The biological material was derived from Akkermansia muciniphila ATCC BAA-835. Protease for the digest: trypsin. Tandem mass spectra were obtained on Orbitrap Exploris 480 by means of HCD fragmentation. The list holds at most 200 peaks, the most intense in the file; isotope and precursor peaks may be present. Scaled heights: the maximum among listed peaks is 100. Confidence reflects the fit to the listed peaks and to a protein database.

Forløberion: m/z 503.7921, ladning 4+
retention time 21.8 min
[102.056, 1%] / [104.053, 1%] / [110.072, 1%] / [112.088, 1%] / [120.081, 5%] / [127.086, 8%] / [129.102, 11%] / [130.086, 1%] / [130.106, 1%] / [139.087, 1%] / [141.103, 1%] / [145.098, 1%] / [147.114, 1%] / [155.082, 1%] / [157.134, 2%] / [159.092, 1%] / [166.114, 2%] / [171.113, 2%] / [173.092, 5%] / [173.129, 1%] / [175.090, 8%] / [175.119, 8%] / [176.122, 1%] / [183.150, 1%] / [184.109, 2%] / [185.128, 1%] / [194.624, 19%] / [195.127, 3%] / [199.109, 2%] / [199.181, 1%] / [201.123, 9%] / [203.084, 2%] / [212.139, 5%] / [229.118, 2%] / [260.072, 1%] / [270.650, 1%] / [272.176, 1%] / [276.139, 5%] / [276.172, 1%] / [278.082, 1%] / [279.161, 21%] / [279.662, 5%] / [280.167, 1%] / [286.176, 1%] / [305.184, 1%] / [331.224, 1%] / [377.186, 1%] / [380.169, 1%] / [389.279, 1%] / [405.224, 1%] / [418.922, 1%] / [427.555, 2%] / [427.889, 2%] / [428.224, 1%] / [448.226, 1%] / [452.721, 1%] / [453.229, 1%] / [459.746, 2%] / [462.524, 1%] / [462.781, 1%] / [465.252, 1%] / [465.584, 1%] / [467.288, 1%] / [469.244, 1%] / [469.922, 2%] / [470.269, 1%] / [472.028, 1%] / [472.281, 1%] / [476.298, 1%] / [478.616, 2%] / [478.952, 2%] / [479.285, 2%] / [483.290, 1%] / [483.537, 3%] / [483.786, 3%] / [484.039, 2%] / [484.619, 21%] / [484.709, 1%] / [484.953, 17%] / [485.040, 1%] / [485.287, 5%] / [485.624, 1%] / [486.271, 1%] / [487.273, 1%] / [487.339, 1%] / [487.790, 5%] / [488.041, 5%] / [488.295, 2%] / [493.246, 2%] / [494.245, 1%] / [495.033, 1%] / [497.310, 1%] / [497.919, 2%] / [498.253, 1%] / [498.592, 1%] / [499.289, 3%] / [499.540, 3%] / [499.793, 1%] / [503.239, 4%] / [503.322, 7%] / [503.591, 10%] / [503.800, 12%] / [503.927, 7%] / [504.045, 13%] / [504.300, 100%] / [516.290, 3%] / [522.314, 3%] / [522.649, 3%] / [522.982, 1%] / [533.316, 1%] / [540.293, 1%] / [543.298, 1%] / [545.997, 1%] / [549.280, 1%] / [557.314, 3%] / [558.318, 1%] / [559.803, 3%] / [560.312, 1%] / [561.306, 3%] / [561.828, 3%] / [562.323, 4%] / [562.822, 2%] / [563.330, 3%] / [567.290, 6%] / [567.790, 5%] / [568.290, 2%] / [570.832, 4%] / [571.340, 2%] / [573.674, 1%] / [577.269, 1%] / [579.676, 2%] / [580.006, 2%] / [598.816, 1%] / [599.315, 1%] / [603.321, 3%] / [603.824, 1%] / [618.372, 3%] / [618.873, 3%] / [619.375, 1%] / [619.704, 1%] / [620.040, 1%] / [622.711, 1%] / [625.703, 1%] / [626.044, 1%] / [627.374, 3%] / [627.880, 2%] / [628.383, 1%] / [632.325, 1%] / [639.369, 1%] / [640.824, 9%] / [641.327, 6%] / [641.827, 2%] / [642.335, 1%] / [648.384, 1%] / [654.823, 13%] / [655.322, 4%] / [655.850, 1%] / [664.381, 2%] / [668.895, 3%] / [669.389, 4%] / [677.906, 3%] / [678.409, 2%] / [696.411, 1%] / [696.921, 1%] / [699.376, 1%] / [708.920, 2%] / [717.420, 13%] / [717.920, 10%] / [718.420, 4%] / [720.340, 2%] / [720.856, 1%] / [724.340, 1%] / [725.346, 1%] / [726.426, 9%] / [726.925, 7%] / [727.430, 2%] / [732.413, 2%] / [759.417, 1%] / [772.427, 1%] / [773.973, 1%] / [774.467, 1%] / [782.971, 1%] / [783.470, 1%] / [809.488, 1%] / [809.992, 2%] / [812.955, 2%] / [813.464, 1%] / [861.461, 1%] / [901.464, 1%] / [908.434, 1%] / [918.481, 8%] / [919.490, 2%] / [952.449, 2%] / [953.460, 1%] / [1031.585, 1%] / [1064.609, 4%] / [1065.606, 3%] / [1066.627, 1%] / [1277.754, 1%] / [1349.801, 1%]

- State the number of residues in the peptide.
  A total of 18 residues.

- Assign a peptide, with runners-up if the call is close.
  M[+15.9949]KTALPTIGIRPTIDGRR (0.99)

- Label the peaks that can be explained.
  y1 at 175.119, y2 at 331.224, y2++ at 166.114, y3++ at 194.624, y3+++ at 130.086, y10++ at 570.832, y11++ at 627.374, y12++ at 677.906, y13++ at 726.426, y13+++ at 484.619, y14++ at 782.971, y14+++ at 522.314, y15+++ at 545.997, y16+++ at 579.676, b2 at 276.139, b3 at 377.186, b4 at 448.226, b5 at 561.306, b7 at 759.417, b9++ at 465.252, b12++ at 648.384, b15++ at 812.955, y5-NH3 at 599.315, y9-NH3 at 1066.627, y9-H2O++ at 533.316, y10-H2O++ at 561.828, y10-NH3++ at 562.323, y11-H2O++ at 618.372, y12-H2O++ at 668.895, y12-NH3++ at 669.389, y13-H2O++ at 717.420, y14-H2O++ at 773.973, y15-H2O++ at 809.488, b2-CH4SO at 212.139, b5-CH4SO at 497.310, b5-H2O at 543.298, b12-H2O at 1277.754, b12-H2O++ at 639.369, prec-CH4SO++++ at 487.790, prec-H2O++++ at 499.289, prec-NH3++++ at 499.540, internal TAL at 286.176, immonium M at 104.053, immonium R-NH3 at 112.088, y1 M+1 at 176.122, y3++ M+1 at 195.127, y13+++ M+1 at 484.953, y13+++ M+2 at 485.287, y13+++ M+3 at 485.624, prec-CH4SO++++ M+1 at 488.041, prec-CH4SO++++ M+2 at 488.295, prec-NH3++++ M+1 at 499.793, y14+++ M+1 at 522.649, y14+++ M+2 at 522.982, y10-NH3++ M+1 at 562.822, y16+++ M+1 at 580.006, y11-H2O++ M+1 at 618.873, y11-H2O++ M+2 at 619.375, y11++ M+1 at 627.880, y11++ M+2 at 628.383, y12++ M+1 at 678.409, y13-H2O++ M+1 at 717.920, y13-H2O++ M+2 at 718.420, y13++ M+1 at 726.925, y13++ M+2 at 727.430, y14++ M+1 at 783.470, y15-H2O++ M+1 at 809.992

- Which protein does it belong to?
  L-fucose isomerase (fucI, B2UN39), residues 1 to 18.

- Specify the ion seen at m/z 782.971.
  The m/z 782.971 peak is y14++, meaning the last 14 residues (LPTIGIRPTIDGRR), charge 2+.